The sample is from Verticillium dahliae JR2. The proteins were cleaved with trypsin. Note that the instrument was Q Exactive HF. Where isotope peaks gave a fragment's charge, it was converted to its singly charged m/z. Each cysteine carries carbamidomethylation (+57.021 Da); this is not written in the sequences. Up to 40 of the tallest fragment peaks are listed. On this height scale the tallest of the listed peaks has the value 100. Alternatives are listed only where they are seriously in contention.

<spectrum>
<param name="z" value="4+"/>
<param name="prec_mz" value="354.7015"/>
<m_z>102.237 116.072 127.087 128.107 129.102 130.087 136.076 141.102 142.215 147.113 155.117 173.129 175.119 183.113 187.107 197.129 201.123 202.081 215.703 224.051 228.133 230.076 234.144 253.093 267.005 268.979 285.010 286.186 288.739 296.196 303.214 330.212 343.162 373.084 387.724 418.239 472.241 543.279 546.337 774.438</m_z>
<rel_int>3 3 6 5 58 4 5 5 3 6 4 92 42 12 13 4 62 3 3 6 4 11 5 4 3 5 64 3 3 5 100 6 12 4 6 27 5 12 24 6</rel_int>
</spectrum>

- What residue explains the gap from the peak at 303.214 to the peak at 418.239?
  A residue mass of 115.027, that of aspartate (D), matches the observed gap of 115.025.

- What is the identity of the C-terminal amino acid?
  Arginine, i.e. R.

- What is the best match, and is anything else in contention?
  LSINDVDLKDKR
Estimated confidence: 99%

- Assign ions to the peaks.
  303.214 → y2
173.129 → a2
201.123 → b2
175.119 → y1
418.239 → y3
546.337 → y4
543.279 → b5
343.162 → int IND
183.113 → b2-H2O
230.076 → int ND
330.212 → y5^2+
387.724 → y6^2+
774.438 → y6
296.196 → b3-H2O
472.241 → int DLKD
228.133 → int IN
286.186 → y2-NH3
202.081 → int ND-CO

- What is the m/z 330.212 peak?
  m/z 330.212 is labelled y5^2+, which refers to the last 5 residues (LKDKR), charge 2+.

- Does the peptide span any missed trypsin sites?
  After K9 and K11; 2 in total.

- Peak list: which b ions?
  b2 and b5.